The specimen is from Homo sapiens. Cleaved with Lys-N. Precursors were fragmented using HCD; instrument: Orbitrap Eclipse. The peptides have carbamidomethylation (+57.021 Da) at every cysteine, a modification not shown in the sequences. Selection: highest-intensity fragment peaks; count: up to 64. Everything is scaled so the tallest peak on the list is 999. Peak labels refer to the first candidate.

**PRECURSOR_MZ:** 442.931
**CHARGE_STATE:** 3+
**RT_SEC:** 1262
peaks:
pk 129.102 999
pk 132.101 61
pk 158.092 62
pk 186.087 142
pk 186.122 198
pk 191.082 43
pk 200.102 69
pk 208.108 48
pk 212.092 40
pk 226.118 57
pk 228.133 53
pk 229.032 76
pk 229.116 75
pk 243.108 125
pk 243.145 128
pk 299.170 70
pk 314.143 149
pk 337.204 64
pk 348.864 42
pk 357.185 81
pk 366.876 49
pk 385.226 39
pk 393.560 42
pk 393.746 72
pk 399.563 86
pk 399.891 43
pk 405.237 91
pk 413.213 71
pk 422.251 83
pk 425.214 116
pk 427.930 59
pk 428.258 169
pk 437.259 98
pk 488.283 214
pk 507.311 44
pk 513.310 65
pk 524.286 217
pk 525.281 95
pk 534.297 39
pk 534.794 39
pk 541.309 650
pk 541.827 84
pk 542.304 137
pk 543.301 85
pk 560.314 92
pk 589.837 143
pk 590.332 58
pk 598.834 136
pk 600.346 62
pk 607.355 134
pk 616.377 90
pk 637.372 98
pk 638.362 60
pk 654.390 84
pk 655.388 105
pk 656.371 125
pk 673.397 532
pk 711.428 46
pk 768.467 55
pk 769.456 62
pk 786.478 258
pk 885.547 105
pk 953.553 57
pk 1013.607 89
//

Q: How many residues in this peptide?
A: Residues: 14.

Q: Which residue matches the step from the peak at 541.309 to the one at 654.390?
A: The gap amounts to 113.081; the matching residue is leucine or isoleucine (L/I) at residue mass 113.084.

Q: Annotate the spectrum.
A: b6 (541.309); y7 (673.397); y8 (786.478); b6-NH3 (524.286); y5 (488.283); GK internal (186.122); NAGA internal (314.143); b13-NH3 2+ (589.837); NA internal (186.087); b2 (243.145); y7-NH3 (656.371); NAG internal (243.108); b5-NH3 (425.214); y9 (885.547); b7-NH3 (637.372); precursor-NH3 3+ (437.259); y6 (616.377); y11 (1013.607); b7 (654.390); GGKN internal (357.185); y2-NH3 (229.116); y8 2+ (393.746); AGAV internal (299.170); AGA internal (200.102); y7 2+ (337.204); NA-CO internal (158.092); y8-NH3 (769.456); y1 (132.101); b11 (953.553); b2-NH3 (226.118); y2-H2O (228.133); y11 2+ (507.311); y8-NH3 2+ (385.226)

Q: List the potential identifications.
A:
1. KNAGAVIGKGGKNI [near certain]

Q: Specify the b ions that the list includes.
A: b2, b6, b7 and b11.

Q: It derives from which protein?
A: Heterogeneous nuclear ribonucleoprotein K (HNRNPK, P61978), residues 52 to 65.